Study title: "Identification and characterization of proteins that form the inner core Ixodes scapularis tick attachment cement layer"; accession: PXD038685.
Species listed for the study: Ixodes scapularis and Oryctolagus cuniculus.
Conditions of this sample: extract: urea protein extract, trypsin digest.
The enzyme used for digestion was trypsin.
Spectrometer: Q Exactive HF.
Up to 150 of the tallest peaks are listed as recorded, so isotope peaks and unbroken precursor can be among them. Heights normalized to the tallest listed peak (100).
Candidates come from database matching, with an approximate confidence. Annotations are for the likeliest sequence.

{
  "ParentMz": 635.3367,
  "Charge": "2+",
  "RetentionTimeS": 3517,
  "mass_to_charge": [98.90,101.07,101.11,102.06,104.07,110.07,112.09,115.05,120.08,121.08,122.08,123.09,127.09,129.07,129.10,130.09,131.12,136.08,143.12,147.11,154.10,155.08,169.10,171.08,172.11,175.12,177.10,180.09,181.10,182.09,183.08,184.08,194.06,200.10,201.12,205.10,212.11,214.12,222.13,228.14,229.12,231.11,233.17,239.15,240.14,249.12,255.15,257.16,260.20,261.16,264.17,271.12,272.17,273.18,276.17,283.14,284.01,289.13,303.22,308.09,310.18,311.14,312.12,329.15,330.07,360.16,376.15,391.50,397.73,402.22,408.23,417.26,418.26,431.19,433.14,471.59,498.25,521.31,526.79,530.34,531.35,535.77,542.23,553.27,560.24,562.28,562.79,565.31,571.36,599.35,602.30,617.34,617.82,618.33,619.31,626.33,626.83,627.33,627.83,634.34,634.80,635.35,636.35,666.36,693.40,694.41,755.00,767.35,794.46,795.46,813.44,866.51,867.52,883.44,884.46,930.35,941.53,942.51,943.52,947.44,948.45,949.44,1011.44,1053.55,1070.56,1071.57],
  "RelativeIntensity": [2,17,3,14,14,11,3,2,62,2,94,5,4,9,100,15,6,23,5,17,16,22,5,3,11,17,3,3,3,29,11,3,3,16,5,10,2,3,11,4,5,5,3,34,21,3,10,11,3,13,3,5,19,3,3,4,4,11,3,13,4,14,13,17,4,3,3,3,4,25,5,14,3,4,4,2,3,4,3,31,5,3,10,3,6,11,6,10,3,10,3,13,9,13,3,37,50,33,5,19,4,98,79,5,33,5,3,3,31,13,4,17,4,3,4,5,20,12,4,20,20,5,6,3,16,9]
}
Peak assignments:
* 147.11 = y1
* 303.22 = y2
* 417.26 = y3
* 530.34 = y4
* 693.40 = y5
* 794.46 = y6
* 397.73 = y6^2
* 941.53 = y7
* 1070.56 = y8
* 200.10 = b2
* 329.15 = b3
* 562.28 = b9^2
* 129.10 = y1-18
* 130.09 = y1-17
* 1053.55 = y8-17
* 526.79 = y8-18^2
* 182.09 = b2-18
* 183.08 = b2-17
* 311.14 = b3-18
* 312.12 = b3-17
* 560.24 = b5-17
* 553.27 = b9-18^2
* 101.07 = a1
* 172.11 = a2
* 626.33 = p-18^2
* 626.83 = p-17^2
* 101.11 = Imm-K
* 102.06 = Imm-E
* 112.09 = Imm-R-17
* 120.08 = Imm-F
* 136.08 = Imm-Y
* 121.08 = Imm-F+i
* 184.08 = b2-17+i
* 418.26 = y3+i
* 531.35 = y4+i
* 562.79 = b9^2+i
* 627.33 = p-17^2+i
* 627.83 = p-17^2+2i
* 694.41 = y5+i
* 795.46 = y6+i
* 1071.57 = y8+i
Peptide call: QAEFTYINRK, 0.99
Modified residues: none
Chemical formula: C57H88N16O17
Cleavages seen: 8 of 9
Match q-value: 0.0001
Source protein: Hemelipoglycoprotein, putative (IscW_ISCW021709, B7Q406)
Measured neutral mass: 1268.659 Da
Stretches of unproven order: Q1-A2